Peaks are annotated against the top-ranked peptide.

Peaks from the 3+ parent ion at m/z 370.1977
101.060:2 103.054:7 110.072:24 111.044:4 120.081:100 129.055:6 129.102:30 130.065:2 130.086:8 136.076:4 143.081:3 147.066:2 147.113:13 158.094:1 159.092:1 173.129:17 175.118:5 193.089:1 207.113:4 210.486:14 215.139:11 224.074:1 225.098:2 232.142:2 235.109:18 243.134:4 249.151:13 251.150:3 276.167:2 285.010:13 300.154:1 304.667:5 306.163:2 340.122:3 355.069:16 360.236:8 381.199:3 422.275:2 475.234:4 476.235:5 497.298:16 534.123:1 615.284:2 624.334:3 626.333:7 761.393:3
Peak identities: y1 +K 147.113; y3 +FK 422.275; y5 +SD 624.334; y6 +H 761.393; y6^2 381.199; b2 +FS 235.109; y1-18 129.102; y1-17 130.086; a2 207.113; int. HS 225.098; int. IH 251.150; int. HSD 340.122; Imm-H 110.072; Imm-F 120.081
Candidates, best first:
* FSIHSDFKK	secure
Modified residues: none
Elemental formula: C52H77N13O14
Calculated mass: 1107.5713 Da
Error: -0.0 ppm
Matched intensity: 54%
Bonds covered: 5 of 8
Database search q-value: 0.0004
Source protein: Uncharacterized protein YrhO (yrhO, O05405)
Location: 263-271
Species: Bacillus subtilis
Observed mass: 1107.571 Da
Residues whose order the peaks leave open: F1-S2, S5-D6, F7-K8

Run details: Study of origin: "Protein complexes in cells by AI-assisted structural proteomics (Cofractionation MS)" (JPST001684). This one is from Bacillus subtilis subsp. subtilis str. 168. Digested with trypsin. The spectra were recorded on Q Exactive.